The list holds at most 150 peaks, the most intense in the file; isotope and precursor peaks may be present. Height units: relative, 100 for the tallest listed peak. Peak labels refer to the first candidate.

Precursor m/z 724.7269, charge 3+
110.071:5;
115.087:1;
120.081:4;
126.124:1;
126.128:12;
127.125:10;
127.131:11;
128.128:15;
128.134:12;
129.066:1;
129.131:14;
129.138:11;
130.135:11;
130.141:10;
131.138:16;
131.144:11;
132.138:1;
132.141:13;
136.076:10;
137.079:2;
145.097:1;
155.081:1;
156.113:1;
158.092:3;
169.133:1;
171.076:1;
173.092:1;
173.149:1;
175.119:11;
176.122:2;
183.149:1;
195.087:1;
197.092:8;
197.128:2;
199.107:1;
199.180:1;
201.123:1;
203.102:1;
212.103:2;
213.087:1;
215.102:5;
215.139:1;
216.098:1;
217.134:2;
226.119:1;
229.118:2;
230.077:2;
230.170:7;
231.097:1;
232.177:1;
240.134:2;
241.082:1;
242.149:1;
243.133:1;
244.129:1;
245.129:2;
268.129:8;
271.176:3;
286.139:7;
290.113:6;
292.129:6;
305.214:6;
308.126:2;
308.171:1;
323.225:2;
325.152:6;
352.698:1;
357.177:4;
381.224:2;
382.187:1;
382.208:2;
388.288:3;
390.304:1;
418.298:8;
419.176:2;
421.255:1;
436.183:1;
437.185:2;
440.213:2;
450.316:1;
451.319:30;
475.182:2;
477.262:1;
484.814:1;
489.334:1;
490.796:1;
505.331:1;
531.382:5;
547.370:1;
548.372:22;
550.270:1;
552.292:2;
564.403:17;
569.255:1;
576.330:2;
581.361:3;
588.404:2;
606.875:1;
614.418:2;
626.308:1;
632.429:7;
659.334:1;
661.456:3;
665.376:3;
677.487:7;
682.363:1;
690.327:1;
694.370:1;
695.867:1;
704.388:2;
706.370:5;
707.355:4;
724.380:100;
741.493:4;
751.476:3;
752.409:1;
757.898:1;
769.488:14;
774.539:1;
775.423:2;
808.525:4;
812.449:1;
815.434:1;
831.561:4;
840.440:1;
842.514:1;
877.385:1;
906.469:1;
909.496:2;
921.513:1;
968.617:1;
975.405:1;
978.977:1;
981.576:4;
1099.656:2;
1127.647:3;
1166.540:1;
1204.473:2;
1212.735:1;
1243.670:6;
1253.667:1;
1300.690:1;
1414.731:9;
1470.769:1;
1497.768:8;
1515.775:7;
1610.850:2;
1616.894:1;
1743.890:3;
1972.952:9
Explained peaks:
451.32  y(1)
548.37  y(2)
131.14  reporter ion
128.13  reporter ion
129.13  reporter ion
132.14  reporter ion
128.13  reporter ion
126.13  reporter ion
131.14  reporter ion
130.14  reporter ion
127.13  reporter ion
129.14  reporter ion
130.14  reporter ion
127.13  reporter ion
268.13  b(3)-H2O
197.09  b(2)-H2O
286.14  b(3)
305.21  cleaved tag
110.07  imm. H
215.10  b(2)
120.08  imm. F
831.56  y(5)
357.18  b(4)
665.38  internal PFHGLL
661.46  y(3)
552.29  internal PFHGL
440.21  b(5)-H2O
421.26  internal HGLL
226.12  internal TAA-H2O
308.17  internal HGL
606.88  y(8)^2+
569.26  b(6)-H2O
968.62  y(6)
382.19  internal PFH
484.81  y(6)^2+
774.54  y(4)
244.13  internal TAA
126.12  reporter ion
132.14  reporter ion
626.31  internal PFPFH
1212.74  y(8)
Top candidate: (+42.01)-ATAATEEPFPFHGLLPK(+304.21), 0.99
Modified residues: acetylation on the N-terminus and a TMTpro tag on K17
Theoretical neutral mass: 2171.1587 Da
Error: +0.1 ppm
Explained intensity: 41%
Backbone bonds with an ion: 10 of 16
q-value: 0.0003
Order taken from the database: A1-T2, T5-F9, P10-F11

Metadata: The sample analysed here came from Mus musculus. Recorded for this sample: material: chondrocytes; extract: total protein (unenriched); fraction: 06. Cleaved with trypsin. The peptides were measured on Orbitrap Fusion Lumos.